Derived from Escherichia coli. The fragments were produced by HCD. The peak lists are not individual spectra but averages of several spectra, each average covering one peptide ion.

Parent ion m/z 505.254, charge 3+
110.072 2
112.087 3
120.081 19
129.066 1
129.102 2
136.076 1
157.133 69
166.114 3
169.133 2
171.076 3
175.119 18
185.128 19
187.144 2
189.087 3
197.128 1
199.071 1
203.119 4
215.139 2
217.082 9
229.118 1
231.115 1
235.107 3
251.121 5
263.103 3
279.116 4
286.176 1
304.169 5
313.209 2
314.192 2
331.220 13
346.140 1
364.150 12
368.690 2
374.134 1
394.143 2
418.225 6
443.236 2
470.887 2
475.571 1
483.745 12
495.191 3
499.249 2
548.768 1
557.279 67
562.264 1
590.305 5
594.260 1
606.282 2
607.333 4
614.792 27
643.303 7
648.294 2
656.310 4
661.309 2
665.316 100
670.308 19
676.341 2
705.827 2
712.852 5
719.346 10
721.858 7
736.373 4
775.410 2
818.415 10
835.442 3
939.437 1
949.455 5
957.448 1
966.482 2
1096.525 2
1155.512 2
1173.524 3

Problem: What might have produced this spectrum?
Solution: ALTDFMVEFERR, probability 99%

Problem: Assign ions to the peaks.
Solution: immonium R-NH3 112.087, immonium F 120.081, a2 157.133, y2(2+) 166.114, y1 175.119, b2 185.128, int(LT-CO) 187.144, int(TD-CO) 189.087, int(LT-H2O) 197.128, int(TD-H2O) 199.071, int(MV-CO) 203.119, int(LT) 215.139, int(TD) 217.082, int(VE) 229.118, int(MV) 231.115, int(DF-CO) 235.107, int(FM-CO) 251.121, int(DF) 263.103, int(FM) 279.116, b3 286.176, y4(2+) 304.169, y2-H2O 313.209, y2-NH3 314.192, y2 331.220, int(TDF-H2O) 346.140, int(TDF) 364.150, y5(2+) 368.690, int(DFM) 394.143, y6(2+) 418.225, y3-NH3 443.236, y7(2+) 483.745, int(TDFM) 495.191, precursor-H2O(3+) 499.249, y8-NH3(2+) 548.768, y8(2+) 557.279, int(EFER) 562.264, y4-NH3 590.305, y9-NH3(2+) 606.282, y4 607.333, y9(2+) 614.792, y10-H2O(2+) 656.310, y10(2+) 665.316, y11-H2O(2+) 712.852, y5-NH3 719.346, y11(2+) 721.858, y5 736.373, y6-NH3 818.415, y6 835.442, y7-NH3 949.455, y7 966.482, y8-NH3 1096.525

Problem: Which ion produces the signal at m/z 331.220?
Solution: Peak at m/z 331.220, assigned y2: the last 2 residues (RR), charge 1+.

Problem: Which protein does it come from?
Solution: Phosphoserine aminotransferase (serC, P23721), residues 349 to 360.

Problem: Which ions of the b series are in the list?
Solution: b2 and b3.

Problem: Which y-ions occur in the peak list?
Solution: y1, y2, y4, y5, y6, y7, y8, y9, y10 and y11.